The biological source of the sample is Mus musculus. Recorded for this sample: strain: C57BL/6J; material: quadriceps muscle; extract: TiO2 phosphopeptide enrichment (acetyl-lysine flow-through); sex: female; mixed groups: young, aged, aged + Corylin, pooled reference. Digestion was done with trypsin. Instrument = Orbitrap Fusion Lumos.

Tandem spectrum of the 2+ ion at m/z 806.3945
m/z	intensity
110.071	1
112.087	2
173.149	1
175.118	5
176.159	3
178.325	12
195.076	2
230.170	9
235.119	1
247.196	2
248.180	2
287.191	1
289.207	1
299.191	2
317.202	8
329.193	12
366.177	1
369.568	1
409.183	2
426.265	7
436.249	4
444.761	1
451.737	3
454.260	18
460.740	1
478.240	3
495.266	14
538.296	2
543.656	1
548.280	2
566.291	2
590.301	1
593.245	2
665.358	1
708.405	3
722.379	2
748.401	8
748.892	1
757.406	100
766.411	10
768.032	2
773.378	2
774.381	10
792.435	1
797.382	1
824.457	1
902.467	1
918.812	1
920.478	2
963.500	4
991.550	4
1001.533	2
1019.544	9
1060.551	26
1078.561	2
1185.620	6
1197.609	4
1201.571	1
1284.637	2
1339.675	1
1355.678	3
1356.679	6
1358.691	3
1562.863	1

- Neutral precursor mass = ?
  The m/z less the proton mass (1.00728), all multiplied by 2, is 1610.774 Da.

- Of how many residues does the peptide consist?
  The peptide is 14 residues long.

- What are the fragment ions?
  175.118 y1; 329.193 y3; 593.245 y5; 317.202 b1; 454.260 b2; 665.358 b5; 722.379 b6; 920.478 b8; 460.740 b8++; 1019.544 b9; 495.266 y5-H3PO4; 792.435 y8-H3PO4; 963.500 y11-H3PO4; 1060.551 y12-H3PO4; 1197.609 y13-H3PO4; 436.249 b2-H2O; 902.467 b8-H2O; 451.737 b8-H2O++; 1001.533 b9-H2O; 1185.620 b11-H3PO4; 289.207 a1; 426.265 a2; 991.550 a9; 757.406 precursor-H3PO4++; 797.382 precursor-H2O++; 235.119 int HP; 366.177 int PGGGP; 110.071 immonium H; 112.087 immonium R-NH3; 230.170 tag ion

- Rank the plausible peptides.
    [TMT6plex]-SHPGGGPTVPS[Phospho]PGR - 99%

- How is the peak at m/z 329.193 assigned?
  The peak at m/z 329.193 is the ion y3, which here means the last 3 residues (PGR), charge 1+.

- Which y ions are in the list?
  y1, y3 and y5.

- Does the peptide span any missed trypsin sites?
  No missed sites.